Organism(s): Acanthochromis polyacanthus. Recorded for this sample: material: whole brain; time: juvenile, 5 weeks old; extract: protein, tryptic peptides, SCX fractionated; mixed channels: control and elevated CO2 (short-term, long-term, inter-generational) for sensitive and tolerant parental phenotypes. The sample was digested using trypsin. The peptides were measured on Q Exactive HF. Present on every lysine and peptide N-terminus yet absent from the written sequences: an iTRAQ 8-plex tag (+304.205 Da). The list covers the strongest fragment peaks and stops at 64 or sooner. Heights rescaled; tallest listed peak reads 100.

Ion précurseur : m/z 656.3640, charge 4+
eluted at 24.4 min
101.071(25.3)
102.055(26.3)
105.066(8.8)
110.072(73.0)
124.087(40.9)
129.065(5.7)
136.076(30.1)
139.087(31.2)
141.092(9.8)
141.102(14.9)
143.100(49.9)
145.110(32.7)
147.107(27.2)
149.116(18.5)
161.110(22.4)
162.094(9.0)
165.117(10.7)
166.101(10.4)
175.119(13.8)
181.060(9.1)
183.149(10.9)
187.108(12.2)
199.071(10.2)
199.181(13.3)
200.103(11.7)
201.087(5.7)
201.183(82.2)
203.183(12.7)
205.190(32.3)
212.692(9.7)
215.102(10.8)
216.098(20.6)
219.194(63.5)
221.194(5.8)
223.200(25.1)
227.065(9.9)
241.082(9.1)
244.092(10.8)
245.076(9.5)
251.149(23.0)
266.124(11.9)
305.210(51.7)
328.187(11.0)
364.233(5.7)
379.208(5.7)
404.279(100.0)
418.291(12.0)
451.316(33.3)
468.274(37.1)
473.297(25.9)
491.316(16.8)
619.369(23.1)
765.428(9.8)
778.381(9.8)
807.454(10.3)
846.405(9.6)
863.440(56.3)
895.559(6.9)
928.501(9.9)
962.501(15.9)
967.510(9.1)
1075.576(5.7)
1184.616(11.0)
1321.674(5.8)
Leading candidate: VSQEDVLILHQQYKDQA, probability 0.99
Mods: only the fixed ones
Theoretical neutral mass: 2621.4274 Da
Precursor error: -0.2 ppm
Intensity explained: 40%
Bond coverage: 10 of 16
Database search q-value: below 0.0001
Observed mass: 2621.427 Da
Order taken from the database: E4-D5, K14-A17
Interpreted peaks:
b1 404.28
Imm-H 110.07
b5 863.44
cleaved tag 305.21
Imm-Y 136.08
Imm-E 102.06
b2-H2O 473.30
Imm-Q 101.07
b3 619.37
b2 491.32
b6 962.50
y2-H2O 200.10
int. DVL 328.19
y7 1184.62
y5 928.50
y4 765.43
b5-NH3 846.41
y8 1321.67
int. LHQ 379.21
y2-NH3 201.09
b7 1075.58
int. ILH 364.23